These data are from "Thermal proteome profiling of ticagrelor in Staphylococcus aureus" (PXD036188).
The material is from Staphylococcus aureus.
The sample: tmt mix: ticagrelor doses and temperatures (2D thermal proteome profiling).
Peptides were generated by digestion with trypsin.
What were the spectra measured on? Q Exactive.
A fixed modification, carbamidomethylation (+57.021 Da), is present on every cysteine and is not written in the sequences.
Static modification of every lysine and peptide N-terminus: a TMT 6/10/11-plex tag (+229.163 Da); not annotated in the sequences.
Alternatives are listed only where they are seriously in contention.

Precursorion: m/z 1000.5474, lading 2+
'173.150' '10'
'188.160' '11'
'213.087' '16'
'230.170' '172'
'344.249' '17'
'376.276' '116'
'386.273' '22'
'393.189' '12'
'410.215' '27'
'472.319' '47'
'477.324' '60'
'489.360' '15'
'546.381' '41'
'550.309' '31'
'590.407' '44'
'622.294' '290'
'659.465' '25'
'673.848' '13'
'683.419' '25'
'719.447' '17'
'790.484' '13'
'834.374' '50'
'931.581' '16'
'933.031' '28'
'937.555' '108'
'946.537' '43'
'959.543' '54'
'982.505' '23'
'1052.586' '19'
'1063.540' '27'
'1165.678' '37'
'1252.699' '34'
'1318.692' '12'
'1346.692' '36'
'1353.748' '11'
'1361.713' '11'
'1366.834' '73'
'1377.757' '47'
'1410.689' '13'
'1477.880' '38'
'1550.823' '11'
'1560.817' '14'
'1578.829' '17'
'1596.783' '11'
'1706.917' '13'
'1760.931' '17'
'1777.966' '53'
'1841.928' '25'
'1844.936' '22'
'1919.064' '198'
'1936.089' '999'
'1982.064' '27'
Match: RNM[Oxidation]TSLDFAEITK - confident
Modified residues: oxidation on M3
Calculated mass: 1999.0814 Da
Mass error: -0.6 ppm
Matched intensity: 26%
Backbone bonds with an ion: 11 of 12
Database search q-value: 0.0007
Protein match: Large ribosomal subunit protein uL2 (rplB, P60431)
Position in protein: 14-26
Organism: Staphylococcus aureus
Measured neutral mass: 1999.080 Da
Peak labels:
'173.150' '10' ?
'188.160' '11' ?
'213.087' '16' ?
'230.170' '172' intact tag
'344.249' '17' ?
'376.276' '116' y1
'386.273' '22' b1
'393.189' '12' ?
'410.215' '27' ?
'472.319' '47' a2
'477.324' '60' y2
'489.360' '15' ?
'546.381' '41' ?
'550.309' '31' ?
'590.407' '44' y3
'622.294' '290' ?
'659.465' '25' ?
'673.848' '13' ?
'683.419' '25' ?
'719.447' '17' y4
'790.484' '13' y5
'834.374' '50' ?
'931.581' '16' ?
'933.031' '28' ?
'937.555' '108' y6
'946.537' '43' ?
'959.543' '54' ?
'982.505' '23' ?
'1052.586' '19' y7
'1063.540' '27' b7
'1165.678' '37' y8
'1252.699' '34' y9
'1318.692' '12' ?
'1346.692' '36' b10-CH4SO
'1353.748' '11' y10
'1361.713' '11' ?
'1366.834' '73' ?
'1377.757' '47' ?
'1410.689' '13' b10
'1477.880' '38' ?
'1550.823' '11' y12-CH4SO
'1560.817' '14' b12-CH4SO
'1578.829' '17' ?
'1596.783' '11' ?
'1706.917' '13' ?
'1760.931' '17' ?
'1777.966' '53' ?
'1841.928' '25' ?
'1844.936' '22' ?
'1919.064' '198' ?
'1936.089' '999' ?
'1982.064' '27' ?